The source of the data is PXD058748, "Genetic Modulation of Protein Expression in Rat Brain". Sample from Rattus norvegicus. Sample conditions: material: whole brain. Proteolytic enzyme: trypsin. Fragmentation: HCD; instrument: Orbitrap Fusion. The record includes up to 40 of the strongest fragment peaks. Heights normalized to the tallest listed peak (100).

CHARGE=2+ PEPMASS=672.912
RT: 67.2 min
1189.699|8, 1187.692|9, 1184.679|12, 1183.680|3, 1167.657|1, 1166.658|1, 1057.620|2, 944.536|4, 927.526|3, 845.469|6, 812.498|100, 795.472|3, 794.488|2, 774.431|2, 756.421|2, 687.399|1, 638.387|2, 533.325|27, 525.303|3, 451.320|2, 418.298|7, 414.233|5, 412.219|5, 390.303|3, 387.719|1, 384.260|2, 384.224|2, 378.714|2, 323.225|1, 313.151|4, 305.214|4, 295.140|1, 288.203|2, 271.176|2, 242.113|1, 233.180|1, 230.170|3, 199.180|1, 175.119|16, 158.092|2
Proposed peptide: (tmtpro)-LDPGSAVLLR
Probability: 99%
PTMs: a TMTpro tag on the N-terminus | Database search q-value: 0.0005 | Protein match: Regulating synaptic membrane exocytosis protein 1 (Rims1, Q9JIR4) | Position in protein: 490-499 | Taxon: Rattus norvegicus | Precursor neutral mass: 1343.809 Da
Ions assigned:
1189.699|8 ?, 1187.692|9 ?, 1184.679|12 ?, 1183.680|3 ?, 1167.657|1 ?, 1166.658|1 ?, 1057.620|2 b(8), 944.536|4 b(7), 927.526|3 y(9), 845.469|6 b(6), 812.498|100 y(8), 795.472|3 y(8)-17, 794.488|2 y(8)-18, 774.431|2 b(5), 756.421|2 b(5)-18, 687.399|1 b(4), 638.387|2 ?, 533.325|27 b(2), 525.303|3 PGSAVL internal, 451.320|2 ?, 418.298|7 b(1), 414.233|5 ?, 412.219|5 PGSAV internal, 390.303|3 a(1), 387.719|1 ?, 384.260|2 y(3)-17, 384.224|2 ?, 378.714|2 ?, 323.225|1 ?, 313.151|4 PGSA internal, 305.214|4 cleaved tag, 295.140|1 ?, 288.203|2 y(2), 271.176|2 y(2)-17, 242.113|1 PGS internal, 233.180|1 ?, 230.170|3 ?, 199.180|1 ?, 175.119|16 y(1), 158.092|2 y(1)-17